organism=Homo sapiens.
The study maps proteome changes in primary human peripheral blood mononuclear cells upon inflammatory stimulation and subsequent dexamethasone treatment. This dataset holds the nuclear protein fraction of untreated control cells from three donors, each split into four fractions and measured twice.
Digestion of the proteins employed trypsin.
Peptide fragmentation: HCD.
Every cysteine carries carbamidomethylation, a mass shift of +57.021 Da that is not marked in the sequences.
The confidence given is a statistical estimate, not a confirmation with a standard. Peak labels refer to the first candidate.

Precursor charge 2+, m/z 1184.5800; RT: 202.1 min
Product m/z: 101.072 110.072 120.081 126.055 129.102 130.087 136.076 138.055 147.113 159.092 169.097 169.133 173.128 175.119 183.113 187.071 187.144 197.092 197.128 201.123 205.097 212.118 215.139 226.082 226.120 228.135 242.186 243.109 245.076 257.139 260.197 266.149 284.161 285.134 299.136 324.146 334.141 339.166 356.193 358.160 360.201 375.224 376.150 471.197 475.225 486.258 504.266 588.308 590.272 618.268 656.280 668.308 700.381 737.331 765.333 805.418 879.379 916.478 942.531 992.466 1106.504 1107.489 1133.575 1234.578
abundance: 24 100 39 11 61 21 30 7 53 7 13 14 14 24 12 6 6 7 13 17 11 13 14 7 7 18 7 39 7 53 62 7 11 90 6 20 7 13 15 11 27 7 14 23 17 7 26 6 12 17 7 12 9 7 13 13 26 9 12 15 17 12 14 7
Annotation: 101.072: Q immonium, 110.072: H immonium, 120.081: F immonium, 129.102: y1-H2O, 130.087: y1-NH3, 147.113: y1, 173.128: int TV-CO, 183.113: int TV-H2O, 187.071: int GE, 187.144: int TI-CO, 197.128: int TI-H2O, 201.123: int TV, 205.097: int FG, 215.139: int TI, 228.135: int NL, 242.186: y2-H2O, 243.109: int NQ, 245.076: int ED, 257.139: a2, 260.197: y2, 285.134: b2, 324.146: b3-H2O, 334.141: int FGE, 356.193: int LNQ, 358.160: int IED, 375.224: y3, 471.197: b4, 486.258: y4-H2O, 504.266: y4, 590.272: a5, 618.268: b5, 668.308: b11++, 700.381: y6-H2O, 765.333: b6, 879.379: b7, 992.466: b8, 1106.504: b9
Sequence: HFGEFFNLNQTVQ[+0.9840]STIEDIK
Match confidence: 0.80
Not ruled out: HFGEFFNLNQTVQSTIEDIK selected as M+1 (confidence 0.15)
Neutral mass: 2367.145 Da